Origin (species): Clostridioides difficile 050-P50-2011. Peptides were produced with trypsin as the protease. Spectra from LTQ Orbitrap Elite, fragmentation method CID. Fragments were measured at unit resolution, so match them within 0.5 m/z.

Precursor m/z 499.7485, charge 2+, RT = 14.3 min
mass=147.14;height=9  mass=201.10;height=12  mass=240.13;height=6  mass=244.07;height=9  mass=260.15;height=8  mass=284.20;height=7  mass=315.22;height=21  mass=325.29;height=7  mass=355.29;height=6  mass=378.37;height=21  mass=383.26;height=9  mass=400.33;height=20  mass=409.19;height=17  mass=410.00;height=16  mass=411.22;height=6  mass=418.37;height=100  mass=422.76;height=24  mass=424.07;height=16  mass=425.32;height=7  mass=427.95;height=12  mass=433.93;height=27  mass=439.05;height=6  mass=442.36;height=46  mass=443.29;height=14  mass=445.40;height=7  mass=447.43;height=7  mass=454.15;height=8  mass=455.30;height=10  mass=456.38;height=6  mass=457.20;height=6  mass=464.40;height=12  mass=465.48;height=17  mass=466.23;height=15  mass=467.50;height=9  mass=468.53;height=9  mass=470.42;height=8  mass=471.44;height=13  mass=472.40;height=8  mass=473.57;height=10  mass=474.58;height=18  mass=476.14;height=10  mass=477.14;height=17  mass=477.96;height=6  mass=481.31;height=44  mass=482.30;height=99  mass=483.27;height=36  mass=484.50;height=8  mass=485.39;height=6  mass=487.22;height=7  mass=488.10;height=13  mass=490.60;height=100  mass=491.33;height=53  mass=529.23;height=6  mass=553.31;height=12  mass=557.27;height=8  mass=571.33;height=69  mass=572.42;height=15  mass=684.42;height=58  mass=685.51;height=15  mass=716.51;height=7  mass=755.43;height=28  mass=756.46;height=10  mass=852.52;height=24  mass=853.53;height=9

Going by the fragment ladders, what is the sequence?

For the precursor at m/z 499.7485 in charge state 2+, the neutral mass is 997.482 Da.

y series from the C-terminal end, starting value H2O + H+ (19.018):
y1 147.14: +128.12 = K/Q
y2 284.20: +137.06 = H
y3 355.29: +71.09 = A
y4 442.36: +87.07 = S
y5 571.33: +128.97 = E
y6 684.42: +113.09 = L/I
y7 755.43: +71.01 = A
Step from the last y ion to MH+: 243.06 = a gap that fits D + K/Q, or E + N, or G + W, or R + S (order open)

b fragments, read from the N-terminus, starting with one proton (1.007):
b? 244.07: +243.06 = a gap that fits D + K/Q, or E + N, or G + W, or R + S (order open)
b? 315.22: +71.15 = A
b? 557.27: +242.05 = a gap that fits E + L/I, or K/Q + N (order open)
b? 852.52: +295.25 = a stretch of undetermined residues
From the end of the b ladder to the whole peptide (MH+, less water): 127.96 = K/Q

Combined: <243.06>ALESAH(K/Q). These steps give only the mass of each gap. I and L are not distinguished.

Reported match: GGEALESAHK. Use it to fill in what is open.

The gap of 243.06 is GGE, calculated 243.086.
Whole peptide: calculated 997.483 Da, measured 997.482.

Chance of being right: 0.99
Fragment matches: 147.14 is y1, 244.07 is b3, 284.20 is y2, 315.22 is b4, 355.29 is y3, 378.37 is y7^2+, 400.33 is a5, 442.36 is y4, 443.29 is y4 isotope, 471.44 is y9^2+, 490.60 is precursor-18^2+, 529.23 is a6, 553.31 is y5-18, 557.27 is b6, 571.33 is y5, 572.42 is y5 isotope, 684.42 is y6, 685.51 is y6 isotope, 755.43 is y7, 756.46 is y7 isotope, 852.52 is b9, 853.53 is b9 isotope